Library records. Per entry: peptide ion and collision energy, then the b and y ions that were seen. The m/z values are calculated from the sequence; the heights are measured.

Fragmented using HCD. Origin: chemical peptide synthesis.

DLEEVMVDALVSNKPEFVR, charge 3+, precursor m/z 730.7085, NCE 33
175.119=0.271 y1|229.118=0.961 b2|358.161=0.519 b3|487.203=0.283 b4
586.272=0.130 b5|647.351=0.561 y5|687.872=0.431 y12++|737.407=0.729 y13++
775.446=0.227 y6|802.927=1.000 y14++|852.461=0.528 y15++|889.489=0.290 y7
916.982=0.396 y16++|976.521=0.735 y8|981.504=0.293 y17++|1075.589=0.580 y9
1188.674=0.267 y10|1374.738=0.159 y12

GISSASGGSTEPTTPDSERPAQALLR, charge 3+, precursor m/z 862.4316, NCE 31
171.113=0.116 b2|175.119=0.092 y1|258.145=0.093 b3|345.177=0.019 b4
416.214=0.028 b5|503.246=0.024 b6|560.267=0.015 b7|570.828=0.202 y10++
676.868=0.209 y12++|727.392=0.043 y13++|768.473=0.048 y7|777.915=0.040 y14++
826.442=1.000 y15++|890.963=0.144 y16++|941.487=0.255 y17++|985.003=0.215 y18++
1013.514=0.290 y19++|1042.024=0.518 y20++|1085.540=0.672 y21++|1121.059=0.159 y22++
1140.648=0.045 y10|1164.575=0.092 y23++|1208.091=0.126 y24++

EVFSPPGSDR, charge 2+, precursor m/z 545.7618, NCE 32
175.119=0.160 y1|229.118=0.374 b2|266.130=0.079 y5++|290.146=0.006 y2
314.656=0.766 y6++|358.172=0.145 y7++|376.187=0.073 b3|377.178=0.016 y3
434.199=0.060 y4|463.219=0.023 b4|531.252=0.481 y5|628.305=1.000 y6
715.337=0.577 y7|862.405=0.732 y8|961.474=0.007 y9

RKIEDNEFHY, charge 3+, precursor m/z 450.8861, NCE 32
182.081=0.402 y1|199.647=0.040 b3++|264.169=0.099 b4++|285.203=0.316 b2
319.140=1.000 y2|321.682=0.224 b5++|378.704=0.088 b6++|398.287=0.155 b3
443.225=0.296 b7++|466.208=0.338 y3|516.759=0.146 b8++|527.330=0.515 b4
585.289=0.109 b9++|595.251=0.219 y4|642.357=0.405 b5|709.294=0.179 y5
756.400=0.147 b6|824.321=0.159 y6|885.442=0.508 b7|953.364=0.034 y7
1032.511=0.258 b8

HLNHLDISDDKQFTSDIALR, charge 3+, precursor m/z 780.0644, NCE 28
175.119=0.169 y1|251.150=0.559 b2|288.203=0.031 y2|359.240=0.113 y3
365.193=0.128 b3|365.685=0.097 b6++|472.324=0.325 y4|502.252=0.086 b4
523.257=0.041 b9++|525.783=0.023 y9++|580.770=0.122 b10++|587.351=0.092 y5
589.830=0.245 y10++|615.336=0.156 b5|644.818=0.349 b11++|647.344=0.370 y11++
674.383=0.271 y6|708.847=0.599 b12++|730.363=0.300 b6|748.373=0.173 y13++
775.431=0.771 y7|782.381=0.268 b13++|804.915=0.248 y14++|832.905=0.091 b14++
843.447=0.202 b7|862.429=0.119 y15++|918.971=0.167 y16++|922.499=1.000 y8
933.935=0.175 b16++|987.500=0.153 y17++|1044.521=0.570 y18++|1045.506=0.466 b9
1050.558=0.611 y9|1101.063=0.109 y19++|1160.533=0.246 b10|1178.653=0.041 y10
1288.628=0.120 b11

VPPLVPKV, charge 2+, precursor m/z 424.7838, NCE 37
118.086=0.068 y1|197.128=0.180 b2|221.655=0.004 y4++|246.181=0.195 y2
294.181=0.017 b3|326.723=0.161 y6++|343.234=1.000 y3|366.244=0.006 b7++
375.250=0.122 y7++|407.265=0.422 b4|442.302=0.129 y4|506.334=0.007 b5
555.386=0.033 y5|652.439=0.151 y6|749.492=0.041 y7

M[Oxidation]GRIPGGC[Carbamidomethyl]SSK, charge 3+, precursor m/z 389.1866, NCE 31
147.113=0.385 y1|234.145=0.282 y2|241.107=0.055 y4++|269.618=0.026 y5++
321.177=0.365 y3|343.176=0.025 b7++|346.655=0.536 y7++|361.165=0.321 b3
474.249=0.304 b4|509.759=0.486 y10++|538.229=0.406 y5|595.250=1.000 y6
685.345=0.030 b7|692.303=0.391 y7

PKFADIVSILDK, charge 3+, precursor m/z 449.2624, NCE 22
147.113=0.025 y1|188.116=0.001 y3++|222.634=0.001 b4++|226.155=0.019 b2
244.658=0.016 y4++|262.140=0.062 y2|280.147=0.076 b5++|288.174=0.075 y5++
336.689=0.193 b6++|337.708=0.132 y6++|373.223=0.017 b3|375.224=0.182 y3
386.224=0.149 b7++|394.250=0.012 y7++|429.740=0.034 b8++|444.261=0.013 b4
486.282=0.006 b9++|488.308=0.125 y4|542.824=0.001 b10++|559.287=0.114 b5
560.816=0.001 y10++|575.340=1.000 y5|600.337=0.011 b11++|624.864=0.017 y11++
672.372=0.371 b6|674.408=0.230 y6|771.440=0.051 b7|787.492=0.018 y7
858.472=0.020 b8|902.519=0.003 y8|971.556=0.005 b9

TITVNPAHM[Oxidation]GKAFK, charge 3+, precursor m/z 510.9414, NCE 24
147.113=0.009 y1|215.139=0.131 b2|294.181=0.004 y2|316.187=0.017 b3
365.218=0.002 y3|501.763=0.074 y9++|529.298=0.003 b5|558.785=0.102 y10++
608.319=0.062 y11++|658.843=1.000 y12++|697.370=0.003 y6|697.388=0.003 b7
715.385=0.017 y13++|834.429=0.015 y7|1002.519=0.022 y9|1116.562=0.008 y10

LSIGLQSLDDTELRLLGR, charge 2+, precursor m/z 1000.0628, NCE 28
175.119=0.117 y1|232.140=0.085 y2|345.224=0.040 y3|371.229=0.103 b4
458.309=0.113 y4|484.313=0.027 b5|536.809=0.246 y9++|612.372=0.096 b6
694.381=0.044 y12++|727.494=0.204 y6|758.410=0.045 y13++|843.463=0.113 y15++
900.005=0.155 y16++|927.515=0.442 b9|943.521=0.034 y17++|957.584=1.000 y8
1042.542=0.495 b10|1072.611=0.724 y9|1187.638=0.070 y10|1272.632=0.044 b12
1541.817=0.040 b14

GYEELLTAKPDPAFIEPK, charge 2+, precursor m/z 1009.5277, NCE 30
147.113=0.109 y1|221.092=0.204 b2|244.166=1.000 y2|350.135=0.141 b3
373.208=0.068 y3|479.177=0.259 b4|486.292=0.057 y4|592.261=0.211 b5
633.361=0.068 y5|705.345=0.153 b6|713.901=0.110 y13++|801.451=0.797 y7
806.393=0.141 b7|877.430=0.111 b8|899.485=0.106 y16++|1013.530=0.879 y9
1141.625=0.372 y10|1212.662=0.320 y11|1217.605=0.266 b11|1313.710=0.398 y12
1385.695=0.075 b13|1426.794=0.252 y13|1532.763=0.101 b14|1645.847=0.079 b15
1774.890=0.215 b16

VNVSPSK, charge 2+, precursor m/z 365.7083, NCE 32
147.113=0.178 y1|214.119=0.457 b2|234.145=0.240 y2|313.187=0.203 b3
331.198=1.000 y3|400.219=0.105 b4|418.230=0.501 y4|517.298=0.126 y5
631.341=0.394 y6

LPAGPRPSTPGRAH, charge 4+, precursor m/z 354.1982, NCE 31
156.077=0.182 y1|211.144=0.025 b2|227.114=0.038 y2|269.148=0.319 y5++
319.672=0.010 y6++|339.203=0.011 b4|359.197=0.038 y10+++|378.204=0.061 y11+++
383.215=0.038 y3|401.883=0.085 y12+++|411.714=0.011 y8++|420.239=0.007 b13+++
434.234=0.103 y13+++|440.236=0.140 y4|489.765=0.045 y9++|516.285=0.016 b11++
537.289=0.585 y5|538.291=0.319 y10++|566.802=0.669 y11++|602.321=1.000 y12++
638.337=0.020 y6|725.369=0.016 y7|822.422=0.082 y8

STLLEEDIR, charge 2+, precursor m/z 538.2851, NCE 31
175.119=0.198 y1|189.087=0.233 b2|288.203=0.232 y2|302.171=0.136 b3
387.703=0.016 y6++|403.230=0.104 y3|415.255=0.039 b4|532.273=0.293 y4
661.315=0.944 y5|774.399=1.000 y6|887.483=0.472 y7